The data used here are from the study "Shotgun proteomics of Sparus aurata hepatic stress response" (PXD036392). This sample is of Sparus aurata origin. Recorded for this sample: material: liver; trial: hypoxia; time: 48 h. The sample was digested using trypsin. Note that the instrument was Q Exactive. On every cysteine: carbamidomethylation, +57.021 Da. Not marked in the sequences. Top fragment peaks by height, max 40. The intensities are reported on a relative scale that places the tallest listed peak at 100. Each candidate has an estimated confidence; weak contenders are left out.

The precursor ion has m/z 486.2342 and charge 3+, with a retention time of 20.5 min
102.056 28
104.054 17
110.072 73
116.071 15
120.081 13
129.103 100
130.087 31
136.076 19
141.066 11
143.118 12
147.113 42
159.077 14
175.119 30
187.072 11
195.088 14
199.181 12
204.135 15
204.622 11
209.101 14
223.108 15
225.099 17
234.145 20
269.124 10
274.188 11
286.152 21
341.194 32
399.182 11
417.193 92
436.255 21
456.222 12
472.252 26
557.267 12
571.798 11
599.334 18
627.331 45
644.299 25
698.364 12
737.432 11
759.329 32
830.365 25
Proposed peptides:
  ERMPLADSTDHGK | 99%
Chemical formula: C59H97N19O22S | Theoretical neutral mass: 1455.6776 Da | Intensity explained: 73% | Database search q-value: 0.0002 | Source protein: Spectrin beta chain (SPTBN2, A0A671YL46) | Precursor neutral mass: 1455.681 Da | Stretches of unproven order: E1-R2, P4-L5
Marked peaks:
a1: 102.056
imm. M: 104.054
imm. H: 110.072
y1-H2O: 129.103
y1-NH3: 130.087
y1: 147.113
internal-AD-CO: 159.077
internal-AD: 187.072
internal-HG: 195.088
y2: 204.135
b3^2+: 209.101
b2-NH3: 269.124
b2: 286.152
y3: 341.194
b3-H2O: 399.182
b3: 417.193
y4: 456.222
y5: 557.267
a5: 599.334
b5: 627.331
y6: 644.299
b6: 698.364
y7: 759.329
y8: 830.365